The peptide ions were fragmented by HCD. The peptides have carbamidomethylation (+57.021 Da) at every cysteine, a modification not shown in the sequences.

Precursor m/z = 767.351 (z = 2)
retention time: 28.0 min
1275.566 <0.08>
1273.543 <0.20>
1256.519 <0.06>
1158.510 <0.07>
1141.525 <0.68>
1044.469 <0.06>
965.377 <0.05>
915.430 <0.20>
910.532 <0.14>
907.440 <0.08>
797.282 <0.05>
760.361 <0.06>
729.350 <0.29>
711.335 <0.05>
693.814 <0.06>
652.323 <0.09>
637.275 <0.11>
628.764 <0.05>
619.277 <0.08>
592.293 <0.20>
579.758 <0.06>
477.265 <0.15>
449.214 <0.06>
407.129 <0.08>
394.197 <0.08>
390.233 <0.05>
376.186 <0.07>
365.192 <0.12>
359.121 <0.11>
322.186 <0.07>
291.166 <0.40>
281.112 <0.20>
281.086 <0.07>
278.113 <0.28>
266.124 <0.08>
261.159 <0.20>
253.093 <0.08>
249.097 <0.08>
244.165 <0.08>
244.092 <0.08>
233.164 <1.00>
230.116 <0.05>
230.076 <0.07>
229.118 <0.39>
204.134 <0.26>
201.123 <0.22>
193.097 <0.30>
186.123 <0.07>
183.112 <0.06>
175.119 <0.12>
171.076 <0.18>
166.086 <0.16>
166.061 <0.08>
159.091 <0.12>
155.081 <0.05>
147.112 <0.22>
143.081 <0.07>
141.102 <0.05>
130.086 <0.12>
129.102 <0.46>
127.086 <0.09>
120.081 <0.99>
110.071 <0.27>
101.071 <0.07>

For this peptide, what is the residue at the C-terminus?
Lysine [K].

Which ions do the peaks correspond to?
147.112  y_1 +K
204.134  y_2 +G
291.166  y_3 +S
390.233  y_4 +V
477.265  y_5 +S
592.293  y_6 +D
729.350  y_7 +H
915.430  y_8 +W
1044.469  y_9 +E
1158.510  y_10 +N
579.758  y_10++
1273.543  y_11 +N[+0.9840]
637.275  y_11++
693.814  y_12++ +I
261.159  b_2 +FI
376.186  b_3 +N[+0.9840]
619.277  b_5 +NE
129.102  y_1-H2O
130.086  y_1-NH3
186.123  y_2-H2O
711.335  y_7-H2O
449.214  y_8-H2O++
1256.519  y_11-NH3
628.764  y_11-NH3++
233.164  a_2
201.123  int IN[+0.9840]-CO
229.118  int IN[+0.9840]
230.076  int N[+0.9840]N
244.092  int NE
253.093  int HD
359.121  int N[+0.9840]NE
110.071  immonium H
120.081  immonium F
159.091  immonium W

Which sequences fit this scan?
FIN[+0.9840]NEWHDSVSGK
How sure: 99%

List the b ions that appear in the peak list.
b2, b3 and b5.